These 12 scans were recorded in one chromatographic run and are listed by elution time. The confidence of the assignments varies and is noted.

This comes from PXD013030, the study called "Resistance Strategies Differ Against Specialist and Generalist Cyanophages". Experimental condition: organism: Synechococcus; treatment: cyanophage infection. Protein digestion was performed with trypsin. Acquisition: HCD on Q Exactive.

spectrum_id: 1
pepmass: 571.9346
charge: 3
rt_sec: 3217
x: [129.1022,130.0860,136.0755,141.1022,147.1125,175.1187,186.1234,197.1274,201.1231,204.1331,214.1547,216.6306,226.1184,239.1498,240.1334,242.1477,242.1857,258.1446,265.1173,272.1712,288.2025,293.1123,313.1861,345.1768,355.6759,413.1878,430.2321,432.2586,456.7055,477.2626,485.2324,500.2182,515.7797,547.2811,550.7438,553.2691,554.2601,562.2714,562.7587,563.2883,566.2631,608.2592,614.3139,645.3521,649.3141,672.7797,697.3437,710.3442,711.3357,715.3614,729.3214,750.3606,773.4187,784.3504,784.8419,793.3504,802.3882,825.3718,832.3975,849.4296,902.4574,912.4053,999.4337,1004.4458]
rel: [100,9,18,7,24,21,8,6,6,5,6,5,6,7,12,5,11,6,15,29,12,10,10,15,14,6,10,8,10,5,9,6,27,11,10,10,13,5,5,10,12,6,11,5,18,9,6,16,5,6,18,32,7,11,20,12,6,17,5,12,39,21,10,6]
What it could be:
1. RELDATDSDYDREK isolated at M+1 [85%]
Elemental formula: C69H109N21O30 | Theoretical neutral mass: 1711.7649 Da | Backbone bonds with an ion: 6 of 13 | Precursor neutral mass: 1712.782 Da (M+1 peak)
Peak identities: 129.10 y1-H2O, 130.09 y1-NH3, 136.08 imm(Y), 147.11 y1, 216.63 y3²⁺, 258.14 y2-H2O, 355.68 y5²⁺, 413.19 y6²⁺, 432.26 y3, 456.71 y7²⁺, 547.28 y4, 710.34 y5, 784.35 b7-NH3, 825.37 y6, 912.41 y7

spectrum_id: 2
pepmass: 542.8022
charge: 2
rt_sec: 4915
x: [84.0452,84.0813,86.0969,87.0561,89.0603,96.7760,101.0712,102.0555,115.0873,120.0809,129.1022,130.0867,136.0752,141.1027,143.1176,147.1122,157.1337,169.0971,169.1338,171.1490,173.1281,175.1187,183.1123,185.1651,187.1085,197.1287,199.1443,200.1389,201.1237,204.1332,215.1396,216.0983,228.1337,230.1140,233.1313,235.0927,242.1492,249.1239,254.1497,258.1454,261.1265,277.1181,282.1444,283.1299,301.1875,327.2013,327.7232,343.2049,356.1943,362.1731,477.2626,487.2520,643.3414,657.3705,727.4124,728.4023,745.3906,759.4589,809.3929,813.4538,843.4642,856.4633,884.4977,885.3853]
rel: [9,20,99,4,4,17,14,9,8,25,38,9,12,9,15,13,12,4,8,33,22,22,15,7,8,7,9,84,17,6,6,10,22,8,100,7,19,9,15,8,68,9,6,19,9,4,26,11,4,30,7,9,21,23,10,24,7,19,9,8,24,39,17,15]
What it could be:
1. VTAGLVGPDAGK [99%]
Elemental formula: C47H81N13O16 | Theoretical neutral mass: 1083.5924 Da | Backbone bonds with an ion: 6 of 11 | Precursor neutral mass: 1083.590 Da
Peak identities: 84.08 imm(K-NH3), 86.10 imm(L/I), 129.10 y1-H2O, 130.09 y1-NH3, 147.11 y1, 173.13 a2, 183.11 b2-H2O, 187.11 y2-NH3, 201.12 b2, 204.13 y2, 230.11 int(TAG), 242.15 int(AGL), 254.15 b3-H2O, 258.15 y3-NH3, 327.20 int(GLVG), 487.25 y5, 643.34 y7, 813.45 y9, 884.50 y10

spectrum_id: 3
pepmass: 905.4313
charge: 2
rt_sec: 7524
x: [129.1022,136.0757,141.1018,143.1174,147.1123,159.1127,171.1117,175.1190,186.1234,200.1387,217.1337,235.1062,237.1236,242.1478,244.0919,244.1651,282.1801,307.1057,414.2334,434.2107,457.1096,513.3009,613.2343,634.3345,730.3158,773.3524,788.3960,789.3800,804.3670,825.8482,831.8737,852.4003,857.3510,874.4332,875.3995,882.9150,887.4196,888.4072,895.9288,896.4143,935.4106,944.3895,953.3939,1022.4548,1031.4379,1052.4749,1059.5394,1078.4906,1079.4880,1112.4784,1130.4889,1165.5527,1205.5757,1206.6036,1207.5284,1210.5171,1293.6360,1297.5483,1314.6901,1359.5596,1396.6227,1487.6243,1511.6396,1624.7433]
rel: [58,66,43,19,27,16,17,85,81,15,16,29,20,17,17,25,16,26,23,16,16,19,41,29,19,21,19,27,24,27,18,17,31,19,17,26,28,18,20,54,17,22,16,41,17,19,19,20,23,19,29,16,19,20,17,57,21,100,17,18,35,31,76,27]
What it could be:
1. K[Carbamidomethyl]LDVSGMSGNTMEIDR [75%]
2. [Carbamidomethyl]-KLDVSGMSGNTMEIDR [10%]
The fragments leave the site open.
Precursor neutral mass: 1808.848 Da
Peak identities (best match): 175.12 y1, 282.18 b2-NH3, 414.23 b3, 513.30 b4, 788.40 b7, 896.41 precursor-H2O²⁺, 935.41 y8, 1022.45 y9, 1210.52 y11, 1297.55 y12, 1396.62 y13, 1511.64 y14, 1624.74 y15

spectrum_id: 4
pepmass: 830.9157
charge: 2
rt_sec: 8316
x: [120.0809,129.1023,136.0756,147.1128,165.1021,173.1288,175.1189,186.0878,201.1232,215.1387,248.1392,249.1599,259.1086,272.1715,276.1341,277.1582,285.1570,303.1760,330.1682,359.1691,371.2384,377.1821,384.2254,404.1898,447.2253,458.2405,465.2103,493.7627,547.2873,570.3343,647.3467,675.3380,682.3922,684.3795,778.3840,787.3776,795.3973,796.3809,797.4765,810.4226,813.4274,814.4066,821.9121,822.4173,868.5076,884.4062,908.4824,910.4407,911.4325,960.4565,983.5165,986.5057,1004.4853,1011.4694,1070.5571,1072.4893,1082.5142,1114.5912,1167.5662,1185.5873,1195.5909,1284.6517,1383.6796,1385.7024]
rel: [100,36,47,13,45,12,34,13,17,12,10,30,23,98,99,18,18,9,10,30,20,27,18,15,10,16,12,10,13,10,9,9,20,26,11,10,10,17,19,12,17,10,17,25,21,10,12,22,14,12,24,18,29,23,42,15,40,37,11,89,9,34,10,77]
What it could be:
1. FQTVDSDALNQAVPR [99%]
Elemental formula: C71H113N21O25 | Theoretical neutral mass: 1659.8216 Da | Backbone bonds with an ion: 11 of 14 | Precursor neutral mass: 1659.817 Da
Peak identities: 120.08 imm(F), 173.13 int(TV-CO), 175.12 y1, 201.12 int(TV), 248.14 a2, 259.11 b2-NH3, 272.17 y2, 276.13 b2, 359.17 b3-H2O, 371.24 y3, 377.18 b3, 458.24 b4-H2O, 570.33 y5, 684.38 y6, 821.91 precursor-H2O²⁺, 822.42 precursor-H2O²⁺ 13C, 868.51 y8, 983.52 y9, 1070.56 y10, 1167.57 y11-H2O, 1185.59 y11, 1284.65 y12, 1385.70 y13

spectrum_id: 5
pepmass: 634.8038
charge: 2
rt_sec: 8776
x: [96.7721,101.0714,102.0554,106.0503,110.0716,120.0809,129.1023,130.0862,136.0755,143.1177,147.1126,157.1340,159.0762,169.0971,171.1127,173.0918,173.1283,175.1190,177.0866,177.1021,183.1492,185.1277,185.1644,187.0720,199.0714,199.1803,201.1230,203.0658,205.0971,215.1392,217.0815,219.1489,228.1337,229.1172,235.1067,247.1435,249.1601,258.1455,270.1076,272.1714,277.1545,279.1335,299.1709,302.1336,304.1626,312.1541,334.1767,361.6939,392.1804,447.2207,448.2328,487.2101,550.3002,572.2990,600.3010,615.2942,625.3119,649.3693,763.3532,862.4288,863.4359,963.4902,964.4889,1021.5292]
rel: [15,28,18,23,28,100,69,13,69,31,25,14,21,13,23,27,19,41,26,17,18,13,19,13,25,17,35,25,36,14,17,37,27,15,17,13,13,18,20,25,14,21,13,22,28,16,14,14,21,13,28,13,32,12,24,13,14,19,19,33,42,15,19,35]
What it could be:
1. SDVQGLYLDTAS [85%]
Elemental formula: C54H85N13O22 | Theoretical neutral mass: 1267.5932 Da | Backbone bonds with an ion: 7 of 11 | Precursor neutral mass: 1267.593 Da
Peak identities: 101.07 imm(Q), 106.05 y1, 136.08 imm(Y), 159.08 y2-H2O, 177.09 y2, 203.07 b2, 302.13 b3, 487.21 b5, 572.30 a6, 600.30 b6, 763.35 b7

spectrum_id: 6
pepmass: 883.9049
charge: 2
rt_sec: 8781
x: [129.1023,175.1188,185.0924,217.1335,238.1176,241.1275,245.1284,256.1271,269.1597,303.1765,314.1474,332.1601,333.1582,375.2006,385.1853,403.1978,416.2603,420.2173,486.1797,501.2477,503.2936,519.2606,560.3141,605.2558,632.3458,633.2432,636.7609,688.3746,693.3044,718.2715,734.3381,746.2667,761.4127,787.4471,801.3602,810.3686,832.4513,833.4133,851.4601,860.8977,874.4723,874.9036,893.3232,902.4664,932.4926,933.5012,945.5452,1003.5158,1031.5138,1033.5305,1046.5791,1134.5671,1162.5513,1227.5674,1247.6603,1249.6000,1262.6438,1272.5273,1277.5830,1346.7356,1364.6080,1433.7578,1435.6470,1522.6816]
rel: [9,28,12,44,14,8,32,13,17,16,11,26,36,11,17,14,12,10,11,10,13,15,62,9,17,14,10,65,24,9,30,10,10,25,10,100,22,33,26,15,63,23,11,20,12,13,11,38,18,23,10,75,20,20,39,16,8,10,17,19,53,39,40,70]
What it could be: not identified
Precursor neutral mass: 1765.795 Da

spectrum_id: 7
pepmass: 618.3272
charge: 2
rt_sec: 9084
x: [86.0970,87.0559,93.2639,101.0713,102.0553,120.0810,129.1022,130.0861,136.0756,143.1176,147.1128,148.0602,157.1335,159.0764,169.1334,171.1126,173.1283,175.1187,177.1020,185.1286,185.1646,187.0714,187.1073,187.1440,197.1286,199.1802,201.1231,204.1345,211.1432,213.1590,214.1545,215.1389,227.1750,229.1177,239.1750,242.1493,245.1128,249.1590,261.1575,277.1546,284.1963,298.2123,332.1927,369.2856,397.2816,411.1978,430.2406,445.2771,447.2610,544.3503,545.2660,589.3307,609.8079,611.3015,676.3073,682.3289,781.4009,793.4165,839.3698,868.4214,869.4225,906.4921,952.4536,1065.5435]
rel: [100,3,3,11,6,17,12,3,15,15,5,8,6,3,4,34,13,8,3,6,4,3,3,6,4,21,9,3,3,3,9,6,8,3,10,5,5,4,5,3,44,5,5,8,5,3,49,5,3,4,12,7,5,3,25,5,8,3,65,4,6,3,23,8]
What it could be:
1. GIIYIDE[Carbamidomethyl]IDK [30%]
2. GIIYID[Carbamidomethyl]EIDK [25%]
3. GIIYIDEID[Carbamidomethyl]K [5%]
The fragments leave the site open.
Precursor neutral mass: 1234.640 Da
Peak identities (best match): 86.10 imm(L/I), 129.10 y1-H2O, 130.09 y1-NH3, 136.08 imm(Y), 143.12 a2, 147.11 y1, 171.11 b2, 199.18 int(II-CO), 201.12 int(ID-CO), 227.18 int(II), 229.12 int(ID), 245.11 y2-NH3, 249.16 int(IY-CO), 277.15 int(IY), 284.20 b3, 447.26 b4, 609.81 precursor-NH3²⁺, 676.31 y5, 952.45 y7, 1065.54 y8

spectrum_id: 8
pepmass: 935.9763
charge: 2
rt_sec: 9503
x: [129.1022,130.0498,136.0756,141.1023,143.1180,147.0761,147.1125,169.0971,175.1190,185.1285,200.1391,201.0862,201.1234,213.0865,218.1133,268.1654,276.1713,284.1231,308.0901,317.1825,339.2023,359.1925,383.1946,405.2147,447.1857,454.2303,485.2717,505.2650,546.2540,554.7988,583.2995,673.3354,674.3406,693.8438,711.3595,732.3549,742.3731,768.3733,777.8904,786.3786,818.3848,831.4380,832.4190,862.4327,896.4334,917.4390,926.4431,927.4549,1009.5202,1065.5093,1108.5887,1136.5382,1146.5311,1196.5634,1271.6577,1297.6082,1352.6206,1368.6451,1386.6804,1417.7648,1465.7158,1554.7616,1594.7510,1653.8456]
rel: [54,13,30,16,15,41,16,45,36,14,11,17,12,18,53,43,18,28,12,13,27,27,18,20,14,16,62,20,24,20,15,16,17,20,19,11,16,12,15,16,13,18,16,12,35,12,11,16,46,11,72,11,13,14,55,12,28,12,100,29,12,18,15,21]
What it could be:
1. ALGGHFQGQLVYDPAVAQ [99%]
Elemental formula: C85H127N23O25 | Theoretical neutral mass: 1869.9373 Da | Backbone bonds with an ion: 13 of 17 | Precursor neutral mass: 1869.938 Da
Peak identities: 130.05 y1-NH3, 136.08 imm(Y), 141.10 int(PA-CO), 147.08 y1, 169.10 int(PA), 185.13 b2, 201.09 y2-NH3, 213.09 int(DP), 218.11 y2, 268.17 int(PAV), 284.12 int(DPA), 317.18 y3, 339.20 int(PAVA), 383.19 int(DPAV), 447.19 int(YDPA), 485.27 y5, 505.27 b10²⁺, 554.80 b11²⁺, 583.30 b6, 693.84 b13²⁺, 711.36 b7, 742.37 b14²⁺, 768.37 b8, 777.89 b15²⁺, 862.43 y8, 896.43 b9, 927.45 precursor-NH3²⁺, 1009.52 b10, 1108.59 b11, 1271.66 b12, 1386.68 b13, 1465.72 b14-H2O, 1554.76 b15, 1653.85 b16

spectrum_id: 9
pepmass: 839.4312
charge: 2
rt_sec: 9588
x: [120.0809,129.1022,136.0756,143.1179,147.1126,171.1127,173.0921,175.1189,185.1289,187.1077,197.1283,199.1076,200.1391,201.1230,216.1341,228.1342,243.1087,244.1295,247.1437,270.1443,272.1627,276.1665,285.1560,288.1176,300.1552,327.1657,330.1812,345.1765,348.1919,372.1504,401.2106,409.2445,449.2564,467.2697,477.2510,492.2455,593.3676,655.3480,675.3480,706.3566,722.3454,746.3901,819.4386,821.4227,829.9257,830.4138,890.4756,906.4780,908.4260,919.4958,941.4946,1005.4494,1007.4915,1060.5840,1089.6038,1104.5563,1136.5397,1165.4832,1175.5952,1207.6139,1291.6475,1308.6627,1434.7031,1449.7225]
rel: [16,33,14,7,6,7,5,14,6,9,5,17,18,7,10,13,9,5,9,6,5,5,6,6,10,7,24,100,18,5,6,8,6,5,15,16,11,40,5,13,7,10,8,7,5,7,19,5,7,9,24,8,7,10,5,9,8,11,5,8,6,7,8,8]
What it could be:
1. GEILKEVWGYTPER isolated at M+1 [90%]
Elemental formula: C77H117N19O23 | Theoretical neutral mass: 1675.8570 Da | Backbone bonds with an ion: 7 of 13 | Precursor neutral mass: 1676.848 Da (M+1 peak)
Peak identities: 136.08 imm(Y), 175.12 y1, 272.16 a3, 300.16 b3, 401.21 y3, 722.35 y6, 829.93 precursor-H2O²⁺, 830.41 precursor-NH3²⁺, 908.43 y7, 1007.49 y8, 1136.54 y9

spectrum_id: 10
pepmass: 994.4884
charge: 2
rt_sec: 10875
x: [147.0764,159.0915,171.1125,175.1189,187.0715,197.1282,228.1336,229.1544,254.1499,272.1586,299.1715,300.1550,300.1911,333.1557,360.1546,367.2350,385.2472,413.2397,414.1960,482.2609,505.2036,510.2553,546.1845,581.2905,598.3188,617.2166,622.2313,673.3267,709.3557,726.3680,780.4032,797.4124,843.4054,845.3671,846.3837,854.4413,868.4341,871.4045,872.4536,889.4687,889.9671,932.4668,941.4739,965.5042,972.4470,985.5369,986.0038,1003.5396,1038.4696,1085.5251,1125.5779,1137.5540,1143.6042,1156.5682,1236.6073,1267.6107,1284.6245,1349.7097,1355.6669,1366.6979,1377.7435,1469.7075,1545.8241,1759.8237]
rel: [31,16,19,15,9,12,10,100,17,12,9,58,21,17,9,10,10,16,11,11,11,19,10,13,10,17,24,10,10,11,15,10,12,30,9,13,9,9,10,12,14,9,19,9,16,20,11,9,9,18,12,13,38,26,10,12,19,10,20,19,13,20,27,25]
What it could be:
1. GPVIKDFDLGTPDDAM[Oxidation]APL [85%]
Elemental formula: C88H138N20O30S | Theoretical neutral mass: 1986.9608 Da | Backbone bonds with an ion: 8 of 18 | Precursor neutral mass: 1986.962 Da
Peak identities: 229.15 y2, 254.15 b3, 272.16 int(LGT), 300.19 y3, 367.24 b4, 546.18 int(PDDAM[Oxidation]), 845.37 y8, 854.44 b8-H2O, 871.40 b17-H2O²⁺, 872.45 b8, 985.54 b9, 1143.60 b11, 1355.67 b13, 1759.82 b17

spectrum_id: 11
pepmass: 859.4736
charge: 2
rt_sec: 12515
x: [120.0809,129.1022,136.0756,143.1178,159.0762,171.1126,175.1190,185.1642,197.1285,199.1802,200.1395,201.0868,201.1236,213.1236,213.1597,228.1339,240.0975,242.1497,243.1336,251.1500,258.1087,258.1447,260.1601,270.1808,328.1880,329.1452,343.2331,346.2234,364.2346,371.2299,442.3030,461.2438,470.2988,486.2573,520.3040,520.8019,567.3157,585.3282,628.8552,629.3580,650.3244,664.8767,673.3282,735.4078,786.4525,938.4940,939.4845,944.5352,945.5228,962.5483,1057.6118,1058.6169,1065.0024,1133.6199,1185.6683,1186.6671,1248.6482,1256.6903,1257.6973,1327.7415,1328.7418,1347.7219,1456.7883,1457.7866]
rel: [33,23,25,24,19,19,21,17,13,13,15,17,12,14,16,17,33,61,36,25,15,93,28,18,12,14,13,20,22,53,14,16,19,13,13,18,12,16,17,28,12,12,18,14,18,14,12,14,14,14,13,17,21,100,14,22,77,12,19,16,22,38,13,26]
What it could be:
1. TGVLVDPSTLFDVQVK [90%]
Elemental formula: C78H128N18O25 | Theoretical neutral mass: 1716.9298 Da | Backbone bonds with an ion: 6 of 15 | Precursor neutral mass: 1716.933 Da
Peak identities: 120.08 imm(F), 129.10 y1-H2O, 159.08 b2, 258.14 b3, 270.18 int(GVL), 328.19 int(LVD), 343.23 a4, 371.23 b4, 442.30 a5, 470.30 b5, 567.32 y10²⁺, 585.33 b6, 735.41 y6, 1133.62 y10, 1248.65 y11, 1347.72 y12

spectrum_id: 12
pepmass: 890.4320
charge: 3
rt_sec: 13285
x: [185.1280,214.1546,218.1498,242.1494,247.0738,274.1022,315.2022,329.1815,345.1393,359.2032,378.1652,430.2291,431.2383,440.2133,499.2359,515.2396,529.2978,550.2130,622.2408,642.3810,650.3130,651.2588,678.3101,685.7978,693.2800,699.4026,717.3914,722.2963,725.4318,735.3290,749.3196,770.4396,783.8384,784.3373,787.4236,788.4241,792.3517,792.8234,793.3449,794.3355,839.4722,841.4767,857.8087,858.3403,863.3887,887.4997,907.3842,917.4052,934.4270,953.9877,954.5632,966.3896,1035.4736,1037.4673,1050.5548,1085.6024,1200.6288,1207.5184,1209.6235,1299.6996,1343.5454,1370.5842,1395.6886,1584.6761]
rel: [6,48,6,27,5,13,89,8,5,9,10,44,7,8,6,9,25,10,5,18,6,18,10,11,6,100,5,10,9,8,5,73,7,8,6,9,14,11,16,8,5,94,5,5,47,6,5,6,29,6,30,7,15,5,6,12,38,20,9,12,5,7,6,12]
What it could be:
1. [Carbamidomethyl]-AISEGYNAATGDYVDMLAAGIVDPAK [70%]
Precursor neutral mass: 2668.274 Da
Peak identities: 185.13 int(LA), 214.15 a2, 218.15 y2, 242.15 b2, 247.07 int(DM), 274.10 int(SEG), 315.20 y3, 329.18 b3, 345.14 int(ATGD), 378.17 int(DYV), 430.23 y4, 440.21 b4-H2O, 529.30 y5, 642.38 y6, 650.31 a6, 678.31 b6, 699.40 y7, 770.44 y8, 792.35 b7, 841.48 y9, 863.39 b8, 917.41 b9-NH3, 934.43 b9, 954.56 y10, 1035.47 b10, 1085.60 y11, 1200.63 y12, 1207.52 b12, 1299.70 y13, 1370.58 b13, 1584.68 b15